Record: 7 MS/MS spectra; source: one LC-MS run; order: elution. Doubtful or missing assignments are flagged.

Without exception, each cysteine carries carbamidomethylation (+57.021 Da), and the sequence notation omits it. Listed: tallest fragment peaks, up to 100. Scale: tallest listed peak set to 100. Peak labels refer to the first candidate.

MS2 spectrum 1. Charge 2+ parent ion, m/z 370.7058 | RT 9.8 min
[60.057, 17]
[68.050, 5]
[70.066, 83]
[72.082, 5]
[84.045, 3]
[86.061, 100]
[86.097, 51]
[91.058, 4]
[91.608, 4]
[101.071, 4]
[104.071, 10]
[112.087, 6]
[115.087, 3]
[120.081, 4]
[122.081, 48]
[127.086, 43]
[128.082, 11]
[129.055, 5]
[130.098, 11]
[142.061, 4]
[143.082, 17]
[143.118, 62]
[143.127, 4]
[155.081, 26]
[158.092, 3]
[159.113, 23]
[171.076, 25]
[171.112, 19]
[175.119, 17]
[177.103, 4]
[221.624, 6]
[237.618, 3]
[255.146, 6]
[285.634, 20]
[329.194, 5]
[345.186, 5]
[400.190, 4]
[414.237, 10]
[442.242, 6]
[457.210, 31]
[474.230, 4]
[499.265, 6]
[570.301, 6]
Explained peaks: 70.07 P immonium; 86.10 L/I immonium; 112.09 R-17 immonium; 143.12 a2; 158.09 y1-17; 171.11 b2; 175.12 y1; 221.62 y4^2; 345.19 y3; 442.24 y4; 499.27 y5; 570.30 y6
Call: GLAGPP[+15.9949]GR, 0.65; GLAGP[+15.9949]PGR, 0.10; something unlisted, 0.25
The doubt is over which residue is modified.

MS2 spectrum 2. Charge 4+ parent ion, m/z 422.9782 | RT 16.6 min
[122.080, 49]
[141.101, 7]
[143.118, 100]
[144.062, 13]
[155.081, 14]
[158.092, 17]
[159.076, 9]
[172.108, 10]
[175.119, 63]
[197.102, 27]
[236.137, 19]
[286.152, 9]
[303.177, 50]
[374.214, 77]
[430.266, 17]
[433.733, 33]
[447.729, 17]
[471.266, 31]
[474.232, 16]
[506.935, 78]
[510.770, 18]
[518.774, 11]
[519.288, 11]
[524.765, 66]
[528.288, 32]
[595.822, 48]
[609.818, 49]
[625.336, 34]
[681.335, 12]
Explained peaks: 143.12 a2; 155.08 int. PG; 158.09 y1-17; 175.12 y1; 236.14 y5^2; 286.15 y3-17; 303.18 y3; 374.21 y4; 433.73 y10^2; 471.27 y5; 506.94 y16^3; 528.29 y6; 609.82 b13^2; 625.34 y7
Call: GLPGERGRP[+15.9949]GAPGPAGAR, 0.20; GLP[+15.9949]GERGRPGAPGPAGAR, 0.15; something unlisted, 0.65
The doubt is over which residue is modified.

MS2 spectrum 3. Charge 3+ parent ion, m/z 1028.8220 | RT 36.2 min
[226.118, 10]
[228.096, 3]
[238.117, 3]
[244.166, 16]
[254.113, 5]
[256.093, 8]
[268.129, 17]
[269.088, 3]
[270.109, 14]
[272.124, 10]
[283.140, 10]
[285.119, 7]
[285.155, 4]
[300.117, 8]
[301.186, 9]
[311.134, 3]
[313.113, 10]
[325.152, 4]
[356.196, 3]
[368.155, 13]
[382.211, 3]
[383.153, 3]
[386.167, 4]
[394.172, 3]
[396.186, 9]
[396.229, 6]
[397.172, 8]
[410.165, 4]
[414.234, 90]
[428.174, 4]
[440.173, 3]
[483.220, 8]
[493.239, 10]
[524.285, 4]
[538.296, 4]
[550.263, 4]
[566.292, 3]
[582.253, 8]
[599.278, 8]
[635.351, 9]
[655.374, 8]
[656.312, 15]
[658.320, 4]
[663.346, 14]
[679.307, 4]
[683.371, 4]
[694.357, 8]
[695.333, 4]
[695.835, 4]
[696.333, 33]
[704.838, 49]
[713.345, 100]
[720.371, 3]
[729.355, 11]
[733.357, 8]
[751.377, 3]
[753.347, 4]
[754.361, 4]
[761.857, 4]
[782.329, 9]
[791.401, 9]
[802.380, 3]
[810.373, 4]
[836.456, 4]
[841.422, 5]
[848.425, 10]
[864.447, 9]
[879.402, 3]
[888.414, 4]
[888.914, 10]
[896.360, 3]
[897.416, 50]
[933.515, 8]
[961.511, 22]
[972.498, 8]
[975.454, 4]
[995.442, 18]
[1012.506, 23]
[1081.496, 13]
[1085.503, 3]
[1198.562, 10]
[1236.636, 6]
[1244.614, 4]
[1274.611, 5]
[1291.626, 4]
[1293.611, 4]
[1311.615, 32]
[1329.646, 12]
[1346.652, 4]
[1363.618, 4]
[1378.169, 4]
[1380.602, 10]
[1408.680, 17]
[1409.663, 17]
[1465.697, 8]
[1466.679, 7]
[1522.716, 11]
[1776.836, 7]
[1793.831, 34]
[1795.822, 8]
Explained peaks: 226.12 int. PQ; 244.17 y2; 254.11 int. P[+15.9949]GT-18; 256.09 b3-18; 268.13 int. GPP[+15.9949]; 272.12 int. P[+15.9949]GT; 283.14 int. GPQ; 300.12 int. P[+15.9949]GE; 301.19 y3; 313.11 b4-18; 325.15 int. GPP[+15.9949]G; 386.17 int. P[+15.9949]GTGG; 396.19 int. P[+15.9949]GPQ; 397.17 int. PP[+15.9949]GE; 410.17 b5-18; 414.23 y4; 428.17 b5; 483.22 int. P[+15.9949]GTGGP; 493.24 int. PP[+15.9949]GPQ; 524.29 int. PQGLQ; 550.26 int. PP[+15.9949]GPQG; 566.29 int. P[+15.9949]GPQGL; 599.28 int. P[+15.9949]GENGK; 656.31 y13^2; 695.33 y7-18; 695.84 y14-18^2; 704.84 y14^2; 713.35 y7; 733.36 y15^2; 753.35 y16-17^2; 761.86 y16^2; 888.41 y19-18^2; 888.91 y19-17^2; 897.42 y19^2; 975.45 b11-18; 1012.51 y10; 1198.56 y12; 1274.61 b14-17; 1291.63 b14; 1293.61 y13-18; 1311.62 y13; 1408.68 y14; 1465.70 y15; 1522.72 y16; 1793.83 y19
Call: GDTGPP[+15.9949]GPQGLQGLP[+15.9949]GTGGPP[+15.9949]GENGKP[+15.9949]GEP[+15.9949]GPK, 0.20; GDTGPPGP[+15.9949]QGLQGLP[+15.9949]GTGGPP[+15.9949]GENGKP[+15.9949]GEP[+15.9949]GPK, 0.15; something unlisted, 0.65
The doubt is over which residue is modified.

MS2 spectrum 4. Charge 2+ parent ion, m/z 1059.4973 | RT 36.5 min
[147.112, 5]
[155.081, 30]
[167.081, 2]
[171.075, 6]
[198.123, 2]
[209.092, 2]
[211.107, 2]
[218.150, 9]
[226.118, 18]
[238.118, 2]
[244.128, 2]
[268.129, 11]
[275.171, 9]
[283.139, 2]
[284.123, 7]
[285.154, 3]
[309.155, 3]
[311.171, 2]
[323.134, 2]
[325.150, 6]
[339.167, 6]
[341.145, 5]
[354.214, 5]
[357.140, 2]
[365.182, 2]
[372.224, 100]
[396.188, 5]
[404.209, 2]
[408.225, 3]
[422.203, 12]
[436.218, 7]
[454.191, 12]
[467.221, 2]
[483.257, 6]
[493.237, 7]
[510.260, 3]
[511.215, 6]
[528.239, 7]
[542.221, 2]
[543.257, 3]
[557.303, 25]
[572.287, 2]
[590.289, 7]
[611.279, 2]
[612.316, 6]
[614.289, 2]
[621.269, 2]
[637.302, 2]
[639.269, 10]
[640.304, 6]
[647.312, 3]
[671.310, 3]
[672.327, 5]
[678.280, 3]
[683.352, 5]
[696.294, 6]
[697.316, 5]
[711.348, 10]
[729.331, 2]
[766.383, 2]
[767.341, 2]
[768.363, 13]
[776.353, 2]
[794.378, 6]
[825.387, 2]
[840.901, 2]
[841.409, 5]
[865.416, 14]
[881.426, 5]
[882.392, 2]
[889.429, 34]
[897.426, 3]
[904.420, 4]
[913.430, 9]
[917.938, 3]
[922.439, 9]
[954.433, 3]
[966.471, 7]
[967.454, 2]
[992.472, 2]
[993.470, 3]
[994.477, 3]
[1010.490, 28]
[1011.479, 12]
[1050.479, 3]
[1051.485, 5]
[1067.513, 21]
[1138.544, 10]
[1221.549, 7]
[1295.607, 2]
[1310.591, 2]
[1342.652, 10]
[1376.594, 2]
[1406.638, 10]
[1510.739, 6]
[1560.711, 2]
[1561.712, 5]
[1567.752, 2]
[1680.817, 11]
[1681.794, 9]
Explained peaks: 147.11 y1; 155.08 int. PG; 171.08 int. P[+15.9949]G; 198.12 int. QP-28; 211.11 int. PP[+15.9949]; 218.15 y2; 226.12 int. QP; 268.13 int. GPP[+15.9949]; 275.17 y3; 283.14 int. GQP; 284.12 b3; 323.13 b4-18; 325.15 int. GPP[+15.9949]G; 339.17 int. P[+15.9949]GPA; 341.15 b4; 354.21 y4-18; 357.14 int. P[+15.9949]GAD; 365.18 int. PGPP[+15.9949]; 372.22 y4; 396.19 int. P[+15.9949]GPAG; 422.20 int. PGPP[+15.9949]G; 436.22 int. PP[+15.9949]GPA; 454.19 int. PP[+15.9949]GAD; 483.26 y5-17; 493.24 int. PP[+15.9949]GPAG; 511.22 int. PP[+15.9949]GADG; 542.22 int. P[+15.9949]GADGQ; 543.26 int. P[+15.9949]GPAGF; 557.30 y6; 672.33 y7; 776.35 b9; 840.90 y19^2; 889.43 y20^2; 913.43 y10; 917.94 y21^2; 966.47 y22^2; 992.47 y11-18; 993.47 y11-17; 994.48 y11-17+i; 1010.49 y11; 1050.48 parent-18^2; 1051.49 b12; 1067.51 y12; 1138.54 y13; 1342.65 y15; 1510.74 y17; 1561.71 b18; 1567.75 y18; 1680.82 y19
Call: GEPGPP[+15.9949]GPAGFAGPP[+15.9949]GADGQPGAK, 0.70; something unlisted, 0.30

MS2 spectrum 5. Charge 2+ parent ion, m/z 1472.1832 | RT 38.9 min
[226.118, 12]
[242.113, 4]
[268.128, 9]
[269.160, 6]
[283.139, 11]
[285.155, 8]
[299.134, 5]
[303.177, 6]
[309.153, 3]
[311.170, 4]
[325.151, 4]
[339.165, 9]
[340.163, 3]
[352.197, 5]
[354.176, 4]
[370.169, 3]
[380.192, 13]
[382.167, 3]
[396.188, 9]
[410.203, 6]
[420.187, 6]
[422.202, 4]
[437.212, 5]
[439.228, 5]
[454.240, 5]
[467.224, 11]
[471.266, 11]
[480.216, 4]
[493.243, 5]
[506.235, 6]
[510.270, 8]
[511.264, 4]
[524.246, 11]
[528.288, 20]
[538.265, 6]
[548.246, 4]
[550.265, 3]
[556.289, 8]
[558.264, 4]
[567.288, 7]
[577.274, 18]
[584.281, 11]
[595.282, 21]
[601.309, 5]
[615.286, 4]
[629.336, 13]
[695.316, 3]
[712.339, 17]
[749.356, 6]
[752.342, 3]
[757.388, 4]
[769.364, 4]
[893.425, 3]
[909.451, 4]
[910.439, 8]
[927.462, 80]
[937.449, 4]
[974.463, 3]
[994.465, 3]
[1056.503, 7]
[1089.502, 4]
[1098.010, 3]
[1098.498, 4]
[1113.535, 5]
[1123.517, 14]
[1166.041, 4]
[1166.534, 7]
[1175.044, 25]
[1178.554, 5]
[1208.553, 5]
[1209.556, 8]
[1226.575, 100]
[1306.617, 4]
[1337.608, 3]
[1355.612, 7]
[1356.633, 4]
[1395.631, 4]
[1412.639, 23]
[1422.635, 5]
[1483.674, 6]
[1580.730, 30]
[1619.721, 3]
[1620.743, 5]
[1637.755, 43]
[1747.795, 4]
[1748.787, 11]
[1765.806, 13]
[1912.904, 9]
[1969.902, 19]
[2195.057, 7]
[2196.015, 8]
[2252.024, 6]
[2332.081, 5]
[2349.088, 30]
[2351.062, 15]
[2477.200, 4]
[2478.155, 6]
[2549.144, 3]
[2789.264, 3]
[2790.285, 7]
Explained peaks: 226.12 int. PQ; 242.11 int. P[+15.9949]GA; 268.13 b3; 283.14 int. GPQ; 299.13 int. P[+15.9949]GQ; 303.18 y3; 325.15 b4; 339.17 int. PP[+15.9949]GA; 340.16 int. GPQG; 354.18 int. QGPA; 370.17 int. P[+15.9949]GAAG; 380.19 int. PGPQ; 396.19 b5; 410.20 int. PP[+15.9949]GAA; 437.21 int. PGPQG; 439.23 a6; 454.24 y5-17; 467.22 b6; 471.27 y5; 506.24 b7-18; 511.26 y6-17; 524.25 b7; 528.29 y6; 558.26 int. PQGFQ; 567.29 a8; 577.27 b8-18; 584.28 int. PGPQGF; 595.28 b8; 615.29 int. PQGFQG; 629.34 y7; 749.36 b10; 757.39 y8; 909.45 y10-18; 910.44 y10-17; 927.46 y10; 974.46 b12; 1056.50 y11; 1089.50 y23-17^2; 1098.01 y23^2; 1113.54 y12; 1166.04 y25-18^2; 1166.53 y25-17^2; 1175.04 y25^2; 1178.55 b14; 1208.55 y13-18; 1209.56 y13-17; 1226.58 y13; 1306.62 b15; 1337.61 y14-18; 1355.61 y14; 1412.64 y15; 1483.67 y16; 1580.73 y17; 1619.72 y18-18; 1637.76 y18; 1747.80 y19-18; 1748.79 y19-17; 1765.81 y19; 1969.90 y21; 2252.02 y24; 2349.09 y25; 2789.26 y31; 2790.29 y31+i
Call: GPP[+15.9949]GAAGAPGPQGFQGPAGEP[+15.9949]GEP[+15.9949]GQTGPAGAR, 0.70; something unlisted, 0.30

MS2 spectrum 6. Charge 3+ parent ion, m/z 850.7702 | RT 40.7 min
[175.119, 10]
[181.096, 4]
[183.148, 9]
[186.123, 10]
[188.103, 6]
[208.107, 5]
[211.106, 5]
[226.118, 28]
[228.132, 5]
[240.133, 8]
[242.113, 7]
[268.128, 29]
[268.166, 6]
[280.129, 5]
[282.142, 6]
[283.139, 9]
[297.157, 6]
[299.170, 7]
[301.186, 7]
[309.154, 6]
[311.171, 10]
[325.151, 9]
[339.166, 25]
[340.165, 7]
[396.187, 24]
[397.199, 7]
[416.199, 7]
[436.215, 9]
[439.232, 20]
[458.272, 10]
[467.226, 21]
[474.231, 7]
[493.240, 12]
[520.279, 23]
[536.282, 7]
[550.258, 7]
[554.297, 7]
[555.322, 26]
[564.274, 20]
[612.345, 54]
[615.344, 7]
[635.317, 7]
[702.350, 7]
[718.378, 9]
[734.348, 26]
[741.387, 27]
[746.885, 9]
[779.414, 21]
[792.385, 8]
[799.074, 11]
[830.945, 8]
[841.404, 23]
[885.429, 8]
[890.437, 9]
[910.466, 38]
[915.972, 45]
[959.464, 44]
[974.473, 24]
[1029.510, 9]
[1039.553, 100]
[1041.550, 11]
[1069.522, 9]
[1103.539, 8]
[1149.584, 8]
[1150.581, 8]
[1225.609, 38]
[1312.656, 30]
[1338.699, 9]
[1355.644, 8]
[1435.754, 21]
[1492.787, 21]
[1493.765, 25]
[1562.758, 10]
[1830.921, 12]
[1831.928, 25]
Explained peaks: 175.12 y1; 186.12 int. GK; 211.11 int. PP[+15.9949]; 226.12 int. GPA; 242.11 int. GAP[+15.9949]; 268.13 int. GPP[+15.9949]; 268.17 int. GPL; 283.14 int. GPAG; 297.16 int. PAGA; 299.17 int. P[+15.9949]GK; 325.15 int. GPP[+15.9949]G; 339.17 int. P[+15.9949]GPA; 396.19 int. P[+15.9949]GPAG; 436.22 int. PP[+15.9949]GPA; 458.27 y4; 467.23 int. P[+15.9949]GPAGA; 493.24 int. PP[+15.9949]GPAG; 520.28 y10^2; 555.32 y5; 612.35 y6; 702.35 b9-18; 718.38 y14^2; 741.39 y7; 746.89 y15^2; 830.95 y17^2; 890.44 b11; 915.97 y19^2; 1039.55 y10; 1103.54 b25^2; 1150.58 y11-18; 1225.61 y12; 1338.70 y13; 1435.75 y14; 1492.79 y15; 1830.92 y19; 1831.93 y19+i
Call: VGPP[+15.9949]GPAGAP[+15.9949]GPAGPLGEP[+15.9949]GKEGPP[+15.9949]GLR, 0.35; something unlisted, 0.65

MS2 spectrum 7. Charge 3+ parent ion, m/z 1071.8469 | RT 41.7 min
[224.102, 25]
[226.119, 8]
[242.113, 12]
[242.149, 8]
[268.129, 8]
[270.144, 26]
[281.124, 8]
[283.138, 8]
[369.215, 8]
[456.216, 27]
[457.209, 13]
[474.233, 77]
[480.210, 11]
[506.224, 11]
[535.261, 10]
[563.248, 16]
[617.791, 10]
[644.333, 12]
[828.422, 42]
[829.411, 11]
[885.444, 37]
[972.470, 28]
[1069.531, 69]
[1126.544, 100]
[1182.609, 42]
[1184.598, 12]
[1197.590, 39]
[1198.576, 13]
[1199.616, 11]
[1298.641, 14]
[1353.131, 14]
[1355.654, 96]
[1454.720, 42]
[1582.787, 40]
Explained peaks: 224.10 b3-18; 226.12 int. AGP; 242.11 b3; 268.13 int. GPP[+15.9949]; 270.14 int. P[+15.9949]GV; 281.12 b4-18; 369.22 int. P[+15.9949]GVV; 456.22 y4-18; 457.21 y4-17; 474.23 y4; 480.21 int. PP[+15.9949]GPD; 535.26 y11^2; 644.33 y6; 828.42 y8; 885.44 y9; 972.47 y10; 1069.53 y11; 1126.54 y12; 1197.59 y13; 1298.64 y14; 1355.65 y15; 1454.72 y16; 1582.79 y18
Call: GPSGPP[+15.9949]GPDGNKGEP[+15.9949]GVVGAVGTAGPSGPSGLP[+15.9949]GER, 0.30; something unlisted, 0.70

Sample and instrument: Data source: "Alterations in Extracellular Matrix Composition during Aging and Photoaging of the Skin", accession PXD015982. Species of origin: Homo sapiens. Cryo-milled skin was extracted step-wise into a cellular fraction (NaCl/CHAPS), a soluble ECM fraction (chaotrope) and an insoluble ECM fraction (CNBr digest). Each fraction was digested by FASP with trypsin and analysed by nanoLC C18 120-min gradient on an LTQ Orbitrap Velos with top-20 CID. Conditions of this sample: material: skin, forearm (sun-exposed); extract: insoluble ECM fraction (CNBr digest). Enzyme: trypsin. What were the spectra measured on? LTQ Orbitrap Velos.